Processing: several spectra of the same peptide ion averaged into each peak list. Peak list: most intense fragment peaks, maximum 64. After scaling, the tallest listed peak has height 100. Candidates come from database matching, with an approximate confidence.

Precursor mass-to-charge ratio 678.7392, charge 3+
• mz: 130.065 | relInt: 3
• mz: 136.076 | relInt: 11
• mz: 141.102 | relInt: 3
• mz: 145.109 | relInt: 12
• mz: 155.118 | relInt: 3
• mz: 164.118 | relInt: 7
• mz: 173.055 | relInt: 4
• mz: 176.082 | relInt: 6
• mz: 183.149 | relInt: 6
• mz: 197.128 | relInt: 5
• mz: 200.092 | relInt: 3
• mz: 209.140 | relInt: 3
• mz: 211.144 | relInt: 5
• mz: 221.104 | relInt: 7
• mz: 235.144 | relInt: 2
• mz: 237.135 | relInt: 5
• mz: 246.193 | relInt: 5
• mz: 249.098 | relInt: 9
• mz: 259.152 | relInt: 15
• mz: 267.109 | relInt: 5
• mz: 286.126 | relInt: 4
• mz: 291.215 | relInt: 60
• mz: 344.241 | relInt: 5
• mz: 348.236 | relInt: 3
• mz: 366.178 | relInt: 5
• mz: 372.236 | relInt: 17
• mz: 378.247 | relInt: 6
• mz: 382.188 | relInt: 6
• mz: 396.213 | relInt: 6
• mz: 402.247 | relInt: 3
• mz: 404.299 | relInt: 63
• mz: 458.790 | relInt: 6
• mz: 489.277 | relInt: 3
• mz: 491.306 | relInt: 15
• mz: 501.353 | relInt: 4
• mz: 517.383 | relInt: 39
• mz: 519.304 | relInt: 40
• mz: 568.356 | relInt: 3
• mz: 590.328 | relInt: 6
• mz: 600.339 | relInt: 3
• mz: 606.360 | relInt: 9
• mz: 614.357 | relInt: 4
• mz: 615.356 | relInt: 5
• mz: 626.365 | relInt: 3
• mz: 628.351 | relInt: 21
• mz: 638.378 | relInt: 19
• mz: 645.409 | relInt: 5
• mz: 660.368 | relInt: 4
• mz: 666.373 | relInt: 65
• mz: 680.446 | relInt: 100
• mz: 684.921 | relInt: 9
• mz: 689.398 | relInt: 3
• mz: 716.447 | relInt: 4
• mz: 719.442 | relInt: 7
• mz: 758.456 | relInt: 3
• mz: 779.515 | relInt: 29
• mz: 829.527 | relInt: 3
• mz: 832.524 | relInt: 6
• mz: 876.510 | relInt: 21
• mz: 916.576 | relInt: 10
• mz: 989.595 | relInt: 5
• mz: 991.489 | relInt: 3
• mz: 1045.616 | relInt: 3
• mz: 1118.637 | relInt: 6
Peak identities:
291.22	y1 +K(itraq4)
404.30	y2 +L
517.38	y3 +L
680.45	y4 +Y
779.52	y5 +V
916.58	y6 +H
458.79	y6^2
1045.62	y7 +E
684.92	y10^2 +PLI
758.46	y11^2 +F
259.15	b1 +(itraq4)-N
372.24	b2 +I
519.30	b3 +F
666.37	b4 +F
876.51	b6 +PL
989.60	b7 +I
1118.64	b8 +E
628.35	b9^2 +H
344.24	a2
491.31	a3
638.38	a4
183.15	PL-CO internal
209.14	HV-CO internal
211.14	PL internal
237.14	HV internal
249.10	EH-H2O internal
267.11	EH internal
366.18	EHV internal
590.33	PLIEH internal
689.40	PLIEHV internal
136.08	Imm-Y
145.11	intact tag
Call: (itraq4)-NIFFPLIEHVYLLK(itraq4) - 0.99
PTMs: an iTRAQ 4-plex tag on the N-terminus and an iTRAQ 4-plex tag on K14
Matched intensity: 82%
Cleavages seen: 12 of 13

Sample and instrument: The sample was prepared from Plasmodium falciparum. The technique used to fragment the peptides was HCD.